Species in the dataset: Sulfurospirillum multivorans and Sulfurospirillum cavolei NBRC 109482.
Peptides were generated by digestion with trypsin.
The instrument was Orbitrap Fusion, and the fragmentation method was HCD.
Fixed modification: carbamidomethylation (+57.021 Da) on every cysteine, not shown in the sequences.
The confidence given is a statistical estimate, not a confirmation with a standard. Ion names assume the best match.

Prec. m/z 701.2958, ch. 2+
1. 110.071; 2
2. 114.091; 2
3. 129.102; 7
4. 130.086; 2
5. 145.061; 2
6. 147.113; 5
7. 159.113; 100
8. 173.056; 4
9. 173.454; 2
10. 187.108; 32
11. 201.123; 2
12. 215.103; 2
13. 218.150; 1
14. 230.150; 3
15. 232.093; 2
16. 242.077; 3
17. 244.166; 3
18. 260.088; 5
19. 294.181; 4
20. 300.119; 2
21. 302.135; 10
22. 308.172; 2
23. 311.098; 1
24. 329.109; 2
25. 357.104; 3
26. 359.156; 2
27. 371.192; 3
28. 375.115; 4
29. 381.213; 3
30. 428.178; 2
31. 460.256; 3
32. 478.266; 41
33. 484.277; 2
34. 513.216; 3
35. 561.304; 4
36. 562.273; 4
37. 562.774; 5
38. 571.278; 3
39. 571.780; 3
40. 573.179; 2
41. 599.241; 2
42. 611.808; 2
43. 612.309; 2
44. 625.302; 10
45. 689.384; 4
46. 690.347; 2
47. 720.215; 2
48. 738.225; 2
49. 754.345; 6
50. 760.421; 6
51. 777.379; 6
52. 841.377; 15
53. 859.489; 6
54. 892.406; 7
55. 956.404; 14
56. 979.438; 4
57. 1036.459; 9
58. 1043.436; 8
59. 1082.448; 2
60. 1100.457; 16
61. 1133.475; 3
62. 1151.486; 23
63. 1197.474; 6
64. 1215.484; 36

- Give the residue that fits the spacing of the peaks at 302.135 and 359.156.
  They sit 57.021 apart, and that matches glycine (G) (residue mass 57.021).

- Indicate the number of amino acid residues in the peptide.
  It has 13 residues.

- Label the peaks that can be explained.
  y1-18 = 129.10, y1-17 = 130.09, GS internal = 145.06, y1 = 147.11, a2 = 159.11, DG internal = 173.06, b2 = 187.11, VD internal = 215.10, DGS-18 internal = 242.08, DGS internal = 260.09, y2 = 294.18, b3 = 302.14, b4 = 359.16, DGSD internal = 375.12, y3 = 381.21, b5-18 = 428.18, y4-18 = 460.26, y4 = 478.27, y9-18^2 = 513.22, y5-64 = 561.30, y11-18^2 = 599.24, y5 = 625.30, y6-64 = 690.35, y6 = 754.35, y7-64 = 777.38, y7 = 841.38, y8-64 = 892.41, y8 = 956.40, y9-64 = 979.44, y10-64 = 1036.46, y9 = 1043.44, y10-18 = 1082.45, y10 = 1100.46, y11-64 = 1151.49, y11-18 = 1197.47, y11 = 1215.48

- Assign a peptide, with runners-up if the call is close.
  SVDGSDSEM(+15.99)PSFK, 0.99
Probably co-isolated: VAHKAESTSETVVASETKPK (3+), giving y2 = 244.17, b3 = 308.17, y6 = 689.38, y7 = 760.42, y8 = 859.49